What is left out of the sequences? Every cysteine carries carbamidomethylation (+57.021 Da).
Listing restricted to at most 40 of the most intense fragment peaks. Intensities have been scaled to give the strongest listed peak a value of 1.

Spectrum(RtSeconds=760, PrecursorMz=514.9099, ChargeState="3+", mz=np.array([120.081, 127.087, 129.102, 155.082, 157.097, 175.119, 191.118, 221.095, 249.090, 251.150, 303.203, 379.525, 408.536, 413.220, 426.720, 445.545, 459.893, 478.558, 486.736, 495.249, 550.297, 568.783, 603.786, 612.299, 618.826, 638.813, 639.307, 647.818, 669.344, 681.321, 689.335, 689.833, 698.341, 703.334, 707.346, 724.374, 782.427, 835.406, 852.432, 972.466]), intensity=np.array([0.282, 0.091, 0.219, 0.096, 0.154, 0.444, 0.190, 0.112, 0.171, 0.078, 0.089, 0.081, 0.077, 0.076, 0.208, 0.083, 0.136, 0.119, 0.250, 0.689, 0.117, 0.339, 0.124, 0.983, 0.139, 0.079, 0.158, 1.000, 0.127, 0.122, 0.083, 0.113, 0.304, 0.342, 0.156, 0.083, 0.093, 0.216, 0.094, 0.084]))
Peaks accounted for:
647.818: y10++
612.299: y9++
495.249: y7++
175.119: y1
568.783: y8++
698.341: y11++
120.081: immonium F
486.736: y7-NH3++
835.406: y6-NH3
426.720: y6++
249.090: b2
639.307: y10-NH3++
707.346: y5-NH3
603.786: y9-NH3++
689.833: y11-NH3++
221.095: a2
852.432: y6
972.466: y7-NH3
689.335: y11-H2O++
724.374: y5
638.813: y10-H2O++
408.536: y9+++
Proposed sequence: M[+15.9949]TASFHQTYRER
Posterior probability: 99%
Modified residues: oxidation on M1; Elemental formula: C65H99N21O21S; Calculated monoisotopic mass: 1541.7045 Da; Precursor error: +2.2 ppm; Protein: Perforin-1 (PRF1, P14222); Position in protein: 288-299; Organism: Homo sapiens; Precursor neutral mass: 1541.708 Da; Residues whose order the peaks leave open: T8-E11

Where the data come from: Taxon: Homo sapiens. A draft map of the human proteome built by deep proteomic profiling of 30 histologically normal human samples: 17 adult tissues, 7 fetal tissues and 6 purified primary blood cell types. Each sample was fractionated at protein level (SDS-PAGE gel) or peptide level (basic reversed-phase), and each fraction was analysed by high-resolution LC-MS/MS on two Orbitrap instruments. Experimental condition: clinical group: histologically normal; time: adult; material: natural killer cells; extract: basic reversed-phase peptide fractionation; method: basic reversed-phase fractionation, LTQ Orbitrap Elite; fraction: 14. Proteins were cut into peptides with trypsin. The fragments were produced by HCD.